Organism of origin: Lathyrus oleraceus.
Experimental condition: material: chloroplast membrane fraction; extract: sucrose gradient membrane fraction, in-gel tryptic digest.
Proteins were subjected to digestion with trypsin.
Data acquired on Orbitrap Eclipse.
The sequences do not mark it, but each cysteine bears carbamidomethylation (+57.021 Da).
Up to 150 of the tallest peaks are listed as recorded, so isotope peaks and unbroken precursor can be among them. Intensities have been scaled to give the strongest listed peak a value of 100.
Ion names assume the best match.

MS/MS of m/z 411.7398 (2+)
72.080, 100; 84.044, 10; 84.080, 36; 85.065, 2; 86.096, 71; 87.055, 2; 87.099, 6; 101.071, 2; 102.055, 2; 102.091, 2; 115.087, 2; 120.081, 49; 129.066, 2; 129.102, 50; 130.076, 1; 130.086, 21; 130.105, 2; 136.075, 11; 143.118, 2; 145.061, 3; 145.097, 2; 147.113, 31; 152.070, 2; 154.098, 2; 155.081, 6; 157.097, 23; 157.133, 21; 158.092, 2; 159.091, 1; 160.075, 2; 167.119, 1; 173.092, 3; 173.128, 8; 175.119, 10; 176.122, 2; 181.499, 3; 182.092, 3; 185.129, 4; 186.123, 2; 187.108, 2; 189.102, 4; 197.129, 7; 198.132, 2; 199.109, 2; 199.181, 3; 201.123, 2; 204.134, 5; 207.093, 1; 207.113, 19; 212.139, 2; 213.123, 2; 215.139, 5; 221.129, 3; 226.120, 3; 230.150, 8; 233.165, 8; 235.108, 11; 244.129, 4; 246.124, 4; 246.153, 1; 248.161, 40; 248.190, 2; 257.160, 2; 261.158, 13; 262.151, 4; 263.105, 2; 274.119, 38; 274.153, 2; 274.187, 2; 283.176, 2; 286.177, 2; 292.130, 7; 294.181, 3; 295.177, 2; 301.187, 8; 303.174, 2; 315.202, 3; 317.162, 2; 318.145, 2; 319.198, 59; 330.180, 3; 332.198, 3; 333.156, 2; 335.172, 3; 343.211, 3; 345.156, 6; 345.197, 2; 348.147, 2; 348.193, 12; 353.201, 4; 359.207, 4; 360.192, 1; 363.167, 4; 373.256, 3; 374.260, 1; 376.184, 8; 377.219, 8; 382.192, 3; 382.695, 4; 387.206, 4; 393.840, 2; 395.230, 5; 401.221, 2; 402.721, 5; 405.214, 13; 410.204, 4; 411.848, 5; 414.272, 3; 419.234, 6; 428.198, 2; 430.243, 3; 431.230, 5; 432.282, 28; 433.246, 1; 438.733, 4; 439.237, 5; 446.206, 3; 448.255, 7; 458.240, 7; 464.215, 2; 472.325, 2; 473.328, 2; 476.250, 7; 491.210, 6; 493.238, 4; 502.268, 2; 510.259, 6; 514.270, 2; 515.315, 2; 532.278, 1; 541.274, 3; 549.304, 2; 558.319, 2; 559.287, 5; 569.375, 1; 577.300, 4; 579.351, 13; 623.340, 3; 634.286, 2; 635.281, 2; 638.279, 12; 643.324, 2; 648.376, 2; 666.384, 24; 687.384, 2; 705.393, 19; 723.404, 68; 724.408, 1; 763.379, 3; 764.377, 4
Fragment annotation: {"147.113": "y1 +K", "248.161": "y2 +T", "319.198": "y3 +A", "432.282": "y4 +I", "579.351": "y5 +F", "666.384": "y6 +S", "723.404": "y7 +G", "157.097": "b2 +VG", "244.129": "b3 +S", "130.086": "y1-NH3", "230.150": "y2-H2O", "301.187": "y3-H2O", "414.272": "y4-H2O", "648.376": "y6-H2O", "705.393": "y7-H2O", "353.201": "y7-H2O^2", "226.120": "b3-H2O", "129.102": "a2", "145.061": "internal GS", "145.097": "internal AT-CO", "155.081": "internal AT-H2O", "157.133": "internal IA-CO", "173.092": "internal AT", "185.129": "internal IA", "207.113": "internal SF-CO", "233.165": "internal FI-CO", "235.108": "internal SF", "261.158": "internal FI", "274.119": "internal GSF-H2O", "286.177": "internal IAT", "292.130": "internal GSF", "330.180": "internal SFI-H2O", "332.198": "internal FIA", "348.193": "internal SFI", "405.214": "internal GSFI", "433.246": "internal FIAT", "72.080": "immonium V", "84.080": "immonium K-NH3", "86.096": "immonium L/I", "120.081": "immonium F", "87.099": "immonium L/I isotope", "130.105": "a2 isotope", "724.408": "y7 isotope"}
Likeliest peptide: VGSFIATK [0.99]
Chemical formula: C38H63N9O11
Error: +0.4 ppm
Intensity explained: 70%
Stretches of unproven order: none